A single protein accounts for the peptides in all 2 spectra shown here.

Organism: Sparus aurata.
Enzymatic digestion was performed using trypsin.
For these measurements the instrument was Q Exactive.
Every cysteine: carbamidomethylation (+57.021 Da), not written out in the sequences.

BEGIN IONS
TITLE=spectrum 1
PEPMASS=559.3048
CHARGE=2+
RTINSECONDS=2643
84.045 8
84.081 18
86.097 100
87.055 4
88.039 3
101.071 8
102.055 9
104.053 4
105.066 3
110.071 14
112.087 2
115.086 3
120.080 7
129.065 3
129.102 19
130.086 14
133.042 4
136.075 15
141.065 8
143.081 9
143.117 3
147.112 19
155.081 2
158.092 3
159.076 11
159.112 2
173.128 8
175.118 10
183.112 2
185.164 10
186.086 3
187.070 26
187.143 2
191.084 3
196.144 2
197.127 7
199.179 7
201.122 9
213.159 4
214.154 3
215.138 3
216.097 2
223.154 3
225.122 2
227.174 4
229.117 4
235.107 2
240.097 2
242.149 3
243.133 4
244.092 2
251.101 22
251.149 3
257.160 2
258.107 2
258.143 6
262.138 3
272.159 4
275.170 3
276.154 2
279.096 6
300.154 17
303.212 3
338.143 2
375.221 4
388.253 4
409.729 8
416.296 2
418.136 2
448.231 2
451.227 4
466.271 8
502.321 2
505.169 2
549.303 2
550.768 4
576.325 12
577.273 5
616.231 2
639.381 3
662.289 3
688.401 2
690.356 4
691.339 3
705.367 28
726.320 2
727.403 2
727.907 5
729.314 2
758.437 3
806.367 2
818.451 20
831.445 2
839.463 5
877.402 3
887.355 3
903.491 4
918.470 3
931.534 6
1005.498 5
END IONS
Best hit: GELLECIRK - 0.99
Annotation:
* 84.045 = Imm-E-H2O
* 84.081 = Imm-K-NH3
* 86.097 = Imm-L/I
* 102.055 = Imm-E
* 112.087 = Imm-R-NH3
* 129.102 = y1-H2O
* 130.086 = y1-NH3
* 133.042 = Imm-C(cam)
* 147.112 = y1
* 159.076 = a2
* 187.070 = b2
* 199.179 = int(LL-CO)
* 215.138 = int(EL-CO)
* 225.122 = int(EL-H2O)
* 227.174 = int(LL)
* 243.133 = int(EL)
* 272.159 = a3
* 300.154 = b3
* 303.212 = y2
* 409.729 = y6^2
* 416.296 = y3
* 466.271 = y7^2
* 576.325 = y4
* 705.367 = y5
* 818.451 = y6
* 931.534 = y7
Likely interfering peptide: DYAEHLIEK, charge 2, m/z 559.28; its peaks: y2 276.154, b2 279.096, y4 502.321, b5 616.231, y5 639.381, b6 729.314, y7 839.463

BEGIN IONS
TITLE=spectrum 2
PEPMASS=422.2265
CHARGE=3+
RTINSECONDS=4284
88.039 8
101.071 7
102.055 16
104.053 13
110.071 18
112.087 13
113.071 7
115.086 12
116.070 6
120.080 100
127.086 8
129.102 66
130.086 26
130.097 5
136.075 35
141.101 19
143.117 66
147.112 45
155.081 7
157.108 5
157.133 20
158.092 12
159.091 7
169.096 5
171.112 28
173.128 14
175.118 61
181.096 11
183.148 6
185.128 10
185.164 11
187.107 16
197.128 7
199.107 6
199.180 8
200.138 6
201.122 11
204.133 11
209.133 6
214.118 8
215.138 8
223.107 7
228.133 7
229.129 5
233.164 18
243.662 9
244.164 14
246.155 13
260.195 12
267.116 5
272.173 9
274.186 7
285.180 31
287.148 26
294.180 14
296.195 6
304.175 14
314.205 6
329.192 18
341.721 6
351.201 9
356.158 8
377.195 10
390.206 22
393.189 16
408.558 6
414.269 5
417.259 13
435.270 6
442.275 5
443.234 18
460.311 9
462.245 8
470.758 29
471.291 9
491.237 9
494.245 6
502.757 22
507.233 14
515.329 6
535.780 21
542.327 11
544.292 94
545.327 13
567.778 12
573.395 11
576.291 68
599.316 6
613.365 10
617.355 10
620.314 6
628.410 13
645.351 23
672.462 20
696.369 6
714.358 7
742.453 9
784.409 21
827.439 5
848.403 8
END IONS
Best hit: LFRPMLNM[Oxidation]AR - 0.99
Annotation:
* 104.053 = Imm-M
* 112.087 = Imm-R-NH3
* 120.080 = Imm-F
* 157.108 = y1-H2O
* 158.092 = y1-NH3
* 175.118 = y1
* 209.133 = b3^2
* 229.129 = y2-NH3
* 233.164 = a2
* 246.155 = y2
* 329.192 = y3-CH4SO
* 393.189 = y3
* 417.259 = b3
* 443.234 = y4-CH4SO
* 470.758 = y8-CH4SO^2
* 494.245 = y8-NH3^2
* 502.757 = y8^2
* 507.233 = y4
* 544.292 = y9-CH4SO^2
* 567.778 = y9-NH3^2
* 576.291 = y9^2
* 617.355 = a5
* 620.314 = y5
* 645.351 = b5
* 784.409 = y7-CH4SO
* 848.403 = y7

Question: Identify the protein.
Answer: Branched-chain-amino-acid aminotransferase (BCAT2, A0A671XD21).

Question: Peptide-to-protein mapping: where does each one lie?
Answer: LFRPMLNMAR (162-171), GELLECIRK (187-195).

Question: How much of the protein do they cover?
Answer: 4% (19 of 460 residues).